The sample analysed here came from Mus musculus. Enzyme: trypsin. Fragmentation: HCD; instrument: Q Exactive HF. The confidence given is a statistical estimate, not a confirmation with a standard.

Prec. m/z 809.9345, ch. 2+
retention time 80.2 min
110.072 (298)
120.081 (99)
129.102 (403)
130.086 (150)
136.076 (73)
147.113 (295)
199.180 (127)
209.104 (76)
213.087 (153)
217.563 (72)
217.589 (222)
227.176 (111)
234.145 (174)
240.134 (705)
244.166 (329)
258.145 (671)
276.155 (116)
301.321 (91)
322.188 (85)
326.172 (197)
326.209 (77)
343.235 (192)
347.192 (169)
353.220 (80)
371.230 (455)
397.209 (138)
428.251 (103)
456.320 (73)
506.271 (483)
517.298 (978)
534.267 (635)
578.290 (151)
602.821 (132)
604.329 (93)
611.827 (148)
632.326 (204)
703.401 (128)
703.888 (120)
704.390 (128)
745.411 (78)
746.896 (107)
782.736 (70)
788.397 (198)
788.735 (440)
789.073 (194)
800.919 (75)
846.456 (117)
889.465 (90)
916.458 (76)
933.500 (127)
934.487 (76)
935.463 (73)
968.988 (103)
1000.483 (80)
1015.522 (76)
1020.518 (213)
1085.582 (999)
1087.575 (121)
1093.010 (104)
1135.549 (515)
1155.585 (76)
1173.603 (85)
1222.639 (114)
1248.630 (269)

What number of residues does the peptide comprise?
Length: 16 residues.

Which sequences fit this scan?
GSLLIDSSTIDPSVSK [good]

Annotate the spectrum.
| m/z | ion |
|---|---|
| 147.113 | y1 |
| 234.145 | y2 |
| 517.298 | y5 |
| 632.326 | y6 |
| 745.411 | y7 |
| 846.456 | y8 |
| 933.500 | y9 |
| 1020.518 | y10 |
| 1135.549 | y11 |
| 1248.630 | y12 |
| 258.145 | b3 |
| 371.230 | b4 |
| 129.102 | y1-H2O |
| 130.086 | y1-NH3 |
| 916.458 | y9-NH3 |
| 240.134 | b3-H2O |
| 353.220 | b4-H2O |
| 343.235 | a4 |
| 800.919 | prec-H2O++ |
| 326.172 | internal IDP |

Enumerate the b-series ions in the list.
b3 and b4.

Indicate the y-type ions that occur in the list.
y1, y2, y5, y6, y7, y8, y9, y10, y11 and y12.

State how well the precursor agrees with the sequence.
Since the calculated m/z is 809.9303, the error works out to +5.1 ppm.